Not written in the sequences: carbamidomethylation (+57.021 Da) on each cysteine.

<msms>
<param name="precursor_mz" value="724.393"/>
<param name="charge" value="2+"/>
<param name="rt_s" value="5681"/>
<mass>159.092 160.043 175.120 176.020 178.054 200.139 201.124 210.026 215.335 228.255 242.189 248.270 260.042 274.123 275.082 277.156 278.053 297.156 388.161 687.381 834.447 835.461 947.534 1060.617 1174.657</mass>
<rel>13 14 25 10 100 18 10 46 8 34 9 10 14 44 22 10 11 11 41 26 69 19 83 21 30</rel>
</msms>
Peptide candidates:
- LCNILFAQELAR: firm
Intensity explained: 52%; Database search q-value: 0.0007
What each peak is: 175.120 = y1; 687.381 = y6; 834.447 = y7; 947.534 = y8; 1060.617 = y9; 1174.657 = y10; 274.123 = b2; 388.161 = b3; 275.082 = int. CN

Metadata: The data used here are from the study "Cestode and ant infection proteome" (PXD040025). Sample from Temnothorax nylanderi. Proteolytic enzyme: trypsin. Instrument: Q Exactive HF (fragmentation by HCD).